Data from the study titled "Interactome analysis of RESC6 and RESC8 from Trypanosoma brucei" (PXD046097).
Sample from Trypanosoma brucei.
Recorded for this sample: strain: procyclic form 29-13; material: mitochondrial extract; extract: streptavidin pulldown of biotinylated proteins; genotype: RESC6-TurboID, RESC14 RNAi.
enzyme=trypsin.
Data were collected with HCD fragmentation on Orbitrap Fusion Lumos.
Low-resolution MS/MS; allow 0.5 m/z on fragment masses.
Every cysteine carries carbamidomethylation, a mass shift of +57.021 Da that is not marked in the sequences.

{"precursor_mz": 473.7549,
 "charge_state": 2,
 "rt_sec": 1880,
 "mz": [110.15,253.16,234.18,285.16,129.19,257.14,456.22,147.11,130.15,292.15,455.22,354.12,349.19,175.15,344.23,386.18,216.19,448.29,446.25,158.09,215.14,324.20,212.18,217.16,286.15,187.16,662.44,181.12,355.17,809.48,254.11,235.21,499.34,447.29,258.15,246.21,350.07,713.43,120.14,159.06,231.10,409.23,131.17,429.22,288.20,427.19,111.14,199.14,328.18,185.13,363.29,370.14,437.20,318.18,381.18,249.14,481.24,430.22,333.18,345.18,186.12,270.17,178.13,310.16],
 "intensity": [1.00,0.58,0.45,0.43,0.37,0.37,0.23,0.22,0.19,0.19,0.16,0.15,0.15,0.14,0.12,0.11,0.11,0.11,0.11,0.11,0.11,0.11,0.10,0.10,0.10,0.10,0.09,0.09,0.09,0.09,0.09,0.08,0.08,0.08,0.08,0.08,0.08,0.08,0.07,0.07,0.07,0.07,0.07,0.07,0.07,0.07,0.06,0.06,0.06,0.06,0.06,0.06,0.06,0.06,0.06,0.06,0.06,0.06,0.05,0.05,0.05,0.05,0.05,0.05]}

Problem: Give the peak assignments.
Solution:
147.11  y1
234.18  y2
349.19  y3
448.29  y4
662.44  y6
809.48  y7
285.16  b2
386.18  b3
499.34  b4
713.43  b6
129.19  y1-H2O
216.19  y2-H2O
481.24  b4-H2O
257.14  a2
120.14  imm. F

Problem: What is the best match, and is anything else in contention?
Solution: HFTLVDSK (very strong)

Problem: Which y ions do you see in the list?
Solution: y1, y2, y3, y4, y6 and y7.

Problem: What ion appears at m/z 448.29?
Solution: The ion y4 accounts for m/z 448.29: the last 4 residues (VDSK), charge 1+.